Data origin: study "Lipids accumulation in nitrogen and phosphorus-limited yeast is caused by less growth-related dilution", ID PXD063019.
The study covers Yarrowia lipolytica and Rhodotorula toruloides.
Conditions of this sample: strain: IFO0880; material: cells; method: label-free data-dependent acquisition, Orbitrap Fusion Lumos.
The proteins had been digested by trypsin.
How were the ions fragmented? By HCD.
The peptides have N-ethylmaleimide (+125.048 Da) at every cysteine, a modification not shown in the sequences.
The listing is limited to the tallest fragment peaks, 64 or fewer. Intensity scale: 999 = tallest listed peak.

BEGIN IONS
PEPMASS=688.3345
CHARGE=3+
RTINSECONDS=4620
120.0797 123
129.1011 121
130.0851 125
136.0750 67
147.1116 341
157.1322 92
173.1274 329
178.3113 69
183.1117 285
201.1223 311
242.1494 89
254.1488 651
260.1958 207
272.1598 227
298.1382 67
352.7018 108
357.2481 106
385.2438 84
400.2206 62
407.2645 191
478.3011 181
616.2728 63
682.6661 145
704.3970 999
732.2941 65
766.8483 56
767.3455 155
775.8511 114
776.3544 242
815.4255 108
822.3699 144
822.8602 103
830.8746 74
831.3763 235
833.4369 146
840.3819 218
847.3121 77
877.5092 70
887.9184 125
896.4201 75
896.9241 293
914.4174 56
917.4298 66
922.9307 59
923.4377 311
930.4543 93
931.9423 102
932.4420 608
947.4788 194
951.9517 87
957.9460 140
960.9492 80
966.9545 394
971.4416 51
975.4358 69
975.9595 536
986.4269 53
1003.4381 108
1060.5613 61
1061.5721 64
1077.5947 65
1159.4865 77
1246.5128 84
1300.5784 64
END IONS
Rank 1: ISALQSYSELNEPEAFLK + an aluminium ion in place of three protons (+23.958 Da) (site open) 0.90
Observed mass: 2061.982 Da
Fragment ions: 147.1116 y1, 260.1958 y2, 407.2645 y3, 478.3011 y4, 704.3970 y6, 352.7018 y6++, 833.4369 y7, 947.4788 y8, 1060.5613 y9, 775.8511 y13++, 896.4201 y15++, 931.9423 y16++, 201.1223 b2, 272.1598 b3, 385.2438 b4, 1003.4381 b9, 129.1011 y1-H2O, 130.0851 y1-NH3, 815.4255 y7-H2O, 930.4543 y8-NH3, 766.8483 y13-H2O++, 830.8746 y14-H2O++, 922.9307 y16-H2O++, 183.1117 b2-H2O, 254.1488 b3-H2O, 173.1274 a2, 357.2481 a4, 975.4358 a9, 242.1494 internal LQ, 298.1382 internal PEA, 400.2206 internal SALQ, 120.0797 Imm-F, 136.0750 Imm-Y, 1061.5721 y9 M+1